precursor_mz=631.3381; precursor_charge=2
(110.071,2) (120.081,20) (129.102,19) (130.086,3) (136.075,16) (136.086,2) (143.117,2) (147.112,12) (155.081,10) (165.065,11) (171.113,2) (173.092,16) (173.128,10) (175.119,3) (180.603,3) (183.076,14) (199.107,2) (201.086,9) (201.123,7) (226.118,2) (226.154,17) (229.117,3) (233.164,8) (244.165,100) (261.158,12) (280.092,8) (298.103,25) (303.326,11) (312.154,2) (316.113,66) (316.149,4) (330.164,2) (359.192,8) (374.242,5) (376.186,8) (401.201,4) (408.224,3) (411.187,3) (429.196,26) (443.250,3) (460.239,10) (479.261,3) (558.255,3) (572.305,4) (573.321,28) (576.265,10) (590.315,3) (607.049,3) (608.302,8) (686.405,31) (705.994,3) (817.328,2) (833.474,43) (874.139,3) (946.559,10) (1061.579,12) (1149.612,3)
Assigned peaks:
147.112 → y1 +K
244.165 → y2 +P
359.192 → y3 +D
460.239 → y4 +T
573.321 → y5 +L
686.405 → y6 +I
833.474 → y7 +F
946.559 → y8 +L
1061.579 → y9 +D
201.086 → b2 +(ac)-AS
316.113 → b3 +D
429.196 → b4 +L
576.265 → b5 +F
129.102 → y1-H2O
130.086 → y1-NH3
226.154 → y2-H2O
183.076 → b2-H2O
298.103 → b3-H2O
411.187 → b4-H2O
558.255 → b5-H2O
173.092 → a2
401.201 → a4
201.123 → DL-CO internal
229.117 → DL internal
233.164 → LF-CO internal
261.158 → LF internal
312.154 → LTD-H2O internal
316.149 → SDL internal
330.164 → LTD internal
374.242 → LFI internal
376.186 → DLF internal
443.250 → ILTD internal
120.081 → F immonium
Assignment: (ac)-ASDLFILTDPK
Certainty: probable
Other possibilities: none in contention
Modifications: acetylation on the N-terminus; Mass error: +1.2 ppm; Share of listed intensity explained: 82%; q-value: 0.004; From protein: Uncharacterized protein (NAMH_0388, B9L853); Precursor neutral mass: 1260.662 Da

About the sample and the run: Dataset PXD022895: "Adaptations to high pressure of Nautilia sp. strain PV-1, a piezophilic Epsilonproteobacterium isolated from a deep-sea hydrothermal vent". Source species: Nautilia sp. PV-1. The sample: strain: PV-1; material: cells; genome: NZ_CP026530. The digestion used trypsin. Acquired on Q Exactive HF.